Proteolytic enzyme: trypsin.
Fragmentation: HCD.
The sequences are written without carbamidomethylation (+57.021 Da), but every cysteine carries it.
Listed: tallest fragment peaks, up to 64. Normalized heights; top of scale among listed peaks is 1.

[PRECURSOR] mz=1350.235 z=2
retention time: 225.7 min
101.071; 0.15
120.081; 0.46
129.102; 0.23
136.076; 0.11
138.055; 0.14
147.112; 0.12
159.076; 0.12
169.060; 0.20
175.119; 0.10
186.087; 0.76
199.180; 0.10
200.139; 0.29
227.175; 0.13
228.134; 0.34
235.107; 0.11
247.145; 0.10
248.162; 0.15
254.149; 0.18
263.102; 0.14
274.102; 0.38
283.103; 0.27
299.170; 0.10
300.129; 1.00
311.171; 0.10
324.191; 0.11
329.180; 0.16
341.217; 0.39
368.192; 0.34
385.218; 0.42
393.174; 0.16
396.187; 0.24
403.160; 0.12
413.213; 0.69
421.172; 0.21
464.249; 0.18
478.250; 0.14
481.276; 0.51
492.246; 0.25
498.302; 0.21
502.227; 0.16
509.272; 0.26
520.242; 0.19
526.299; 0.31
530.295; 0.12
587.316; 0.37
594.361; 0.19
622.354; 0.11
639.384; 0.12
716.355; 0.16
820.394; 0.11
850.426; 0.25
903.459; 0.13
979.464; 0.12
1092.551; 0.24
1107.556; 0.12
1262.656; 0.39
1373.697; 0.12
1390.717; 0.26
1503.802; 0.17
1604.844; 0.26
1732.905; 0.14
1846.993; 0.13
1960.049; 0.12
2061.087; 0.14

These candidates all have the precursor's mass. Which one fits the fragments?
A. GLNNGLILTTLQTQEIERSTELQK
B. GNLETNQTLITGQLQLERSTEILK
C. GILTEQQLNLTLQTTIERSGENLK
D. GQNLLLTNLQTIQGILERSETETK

Choose D, GQNLLLTNLQTIQGILERSETETK. Matched b and y ions: 1 for A, 1 for B, 1 for C and 18 for D.

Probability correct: 0.99
Annotated peaks: Imm-Q at 101.071 | y(1)-H2O at 129.102 | y(1) at 147.112 | b(2)-NH3 at 169.060 | b(2) at 186.087 | int(LL-CO) at 199.180 | int(NL-CO) at 200.139 | int(LL) at 227.175 | int(NL) at 228.134 | y(2) at 248.162 | b(3)-NH3 at 283.103 | int(IQG) at 299.170 | b(3) at 300.129 | int(LTN-H2O) at 311.171 | int(LTN) at 329.180 | int(NLL) at 341.217 | a(4) at 385.218 | b(4)-NH3 at 396.187 | b(4) at 413.213 | y(4) at 478.250 | a(5) at 498.302 | int(ERSE) at 502.227 | b(5)-NH3 at 509.272 | b(5) at 526.299 | b(6)-NH3 at 622.354 | b(6) at 639.384 | y(7) at 850.426 | y(8) at 979.464 | y(9) at 1092.551 | y(11) at 1262.656 | y(12)-NH3 at 1373.697 | y(12) at 1390.717 | y(13) at 1503.802 | y(14) at 1604.844 | y(15) at 1732.905 | y(17) at 1960.049 | y(18) at 2061.087